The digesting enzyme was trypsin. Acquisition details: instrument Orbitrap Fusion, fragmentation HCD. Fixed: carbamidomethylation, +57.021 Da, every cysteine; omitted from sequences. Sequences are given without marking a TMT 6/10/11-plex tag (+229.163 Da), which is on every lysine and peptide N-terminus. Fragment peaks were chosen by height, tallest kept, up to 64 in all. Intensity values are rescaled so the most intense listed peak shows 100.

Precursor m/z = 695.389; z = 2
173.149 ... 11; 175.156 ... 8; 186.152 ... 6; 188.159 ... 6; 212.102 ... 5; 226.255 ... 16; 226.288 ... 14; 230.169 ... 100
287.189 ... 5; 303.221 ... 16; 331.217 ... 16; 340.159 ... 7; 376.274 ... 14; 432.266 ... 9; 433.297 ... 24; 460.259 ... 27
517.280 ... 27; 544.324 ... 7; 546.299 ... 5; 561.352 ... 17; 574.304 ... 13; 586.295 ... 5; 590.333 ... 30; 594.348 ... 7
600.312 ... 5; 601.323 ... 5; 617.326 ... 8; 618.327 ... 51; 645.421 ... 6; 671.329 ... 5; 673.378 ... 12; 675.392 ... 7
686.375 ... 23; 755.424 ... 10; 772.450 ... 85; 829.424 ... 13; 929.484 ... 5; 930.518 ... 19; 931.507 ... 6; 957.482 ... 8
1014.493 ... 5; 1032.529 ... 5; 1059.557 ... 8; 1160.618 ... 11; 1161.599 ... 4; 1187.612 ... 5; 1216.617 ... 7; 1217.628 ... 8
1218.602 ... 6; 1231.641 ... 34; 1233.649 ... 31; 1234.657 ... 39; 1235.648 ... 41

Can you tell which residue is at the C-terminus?
K, that is, lysine.

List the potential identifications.
1) TEGTPNQGK (confidence 99%)

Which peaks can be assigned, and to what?
y(1) at 376.27; y(2) at 433.30; y(3) at 561.35; y(4) at 675.39; y(5) at 772.45; y(7) at 930.52; y(8) at 1059.56; b(1) at 331.22; b(2) at 460.26; b(3) at 517.28; b(4) at 618.33; b(6) at 829.42; b(7) at 957.48; b(8) at 1014.49; y(3)-NH3 at 544.32; y(5)-NH3 at 755.42; b(4)-H2O at 600.31; a(1) at 303.22; a(2) at 432.27; a(4) at 590.33; a(7) at 929.48; int. PN at 212.10; int. PNQ at 340.16; cleaved tag at 230.17

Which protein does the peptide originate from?
Ribosome-binding protein 1 (RRBP1, Q9P2E9), residues 232 to 240.

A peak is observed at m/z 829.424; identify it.
The peak at m/z 829.424 is b(6): the first 6 residues (TEGTPN), charge 1+.

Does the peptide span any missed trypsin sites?
Zero.

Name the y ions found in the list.
y1, y2, y3, y4, y5, y7 and y8.